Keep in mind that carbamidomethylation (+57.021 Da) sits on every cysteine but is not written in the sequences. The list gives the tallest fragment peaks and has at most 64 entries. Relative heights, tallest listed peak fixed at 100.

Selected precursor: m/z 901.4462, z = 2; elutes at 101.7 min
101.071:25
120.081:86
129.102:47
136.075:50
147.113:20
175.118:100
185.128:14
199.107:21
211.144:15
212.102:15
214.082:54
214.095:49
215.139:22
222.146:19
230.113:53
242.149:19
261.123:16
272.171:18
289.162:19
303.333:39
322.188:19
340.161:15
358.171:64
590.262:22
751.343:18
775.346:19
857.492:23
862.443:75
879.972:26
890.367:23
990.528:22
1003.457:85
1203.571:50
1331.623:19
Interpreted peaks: 175.118: y1 +R; 289.162: y2 +N; 590.262: y4 +WD; 775.346: y6 +NA; 890.367: y7 +D; 1003.457: y8 +I; 1203.571: y10 +SI; 1331.623: y11 +Q; 230.113: b2 +TQ; 358.171: b3 +Q; 212.102: b2-H2O; 340.161: b3-H2O; 242.149: internal QL; 101.071: Imm-Q
Best match: TQQLQSIIDNAWDNR 99%
PTMs: none
Molecular formula: C76H120N24O27
Calculated mass: 1800.8755 Da
Error: +1.3 ppm
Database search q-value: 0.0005
Observed mass: 1800.878 Da
Order not fixed by the main ion series: T1-Q2, S6-I7, N10-A11, W12-D13

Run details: Proteins were cut into peptides with trypsin. Mass spectrometer: Q Exactive HF.